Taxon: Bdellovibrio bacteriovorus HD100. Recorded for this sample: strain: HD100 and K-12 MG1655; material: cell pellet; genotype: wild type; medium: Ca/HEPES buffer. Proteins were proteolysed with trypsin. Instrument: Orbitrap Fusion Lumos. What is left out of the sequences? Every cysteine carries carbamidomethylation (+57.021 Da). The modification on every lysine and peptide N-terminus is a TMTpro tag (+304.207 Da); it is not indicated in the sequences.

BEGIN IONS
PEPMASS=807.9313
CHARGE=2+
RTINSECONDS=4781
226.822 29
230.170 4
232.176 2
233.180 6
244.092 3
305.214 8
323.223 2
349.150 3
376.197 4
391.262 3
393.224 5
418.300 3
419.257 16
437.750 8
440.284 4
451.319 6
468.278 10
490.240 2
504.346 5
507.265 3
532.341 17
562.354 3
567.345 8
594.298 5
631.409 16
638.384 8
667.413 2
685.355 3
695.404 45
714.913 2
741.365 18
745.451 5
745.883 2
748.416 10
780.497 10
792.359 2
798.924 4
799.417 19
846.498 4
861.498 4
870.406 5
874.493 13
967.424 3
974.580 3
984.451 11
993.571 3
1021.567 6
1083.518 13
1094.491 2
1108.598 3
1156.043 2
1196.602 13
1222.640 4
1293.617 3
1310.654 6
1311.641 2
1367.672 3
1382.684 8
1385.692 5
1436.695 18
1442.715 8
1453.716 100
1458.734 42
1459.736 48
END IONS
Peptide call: NLVNEFSNFAR
Reliability: confident, 99%
Could also be: none found
Modifications: only the fixed ones
Molecular formula: C66[13C]7H112N18[15N]2O21
Explained intensity: 33%
Cleavages seen: 8 of 10
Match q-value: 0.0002
Protein: histidine kinase (ntrY, Q6MIW0)
Protein positions: 564-574
Species: Bdellovibrio bacteriovorus
Precursor neutral mass: 1613.848 Da
Interpreted peaks: 799.417 (p-NH3 2+); 741.365 (y6); 532.341 (b2); 419.257 (b1); 631.409 (b3); 874.493 (b5); 1196.602 (y10); 1083.518 (y9); 984.451 (y8); 305.214 (cleaved tag); 1021.567 (b6); 870.406 (y7); 745.451 (b4); 594.298 (y5); 393.224 (y3); 504.346 (a2); 1222.640 (b8); 846.498 (a5); 798.924 (p-H2O 2+); 376.197 (y3-NH3); 1108.598 (b7); 967.424 (y8-NH3); 391.262 (a1); 993.571 (a6); 507.265 (y4); 349.150 (internal FSN); 490.240 (y4-NH3)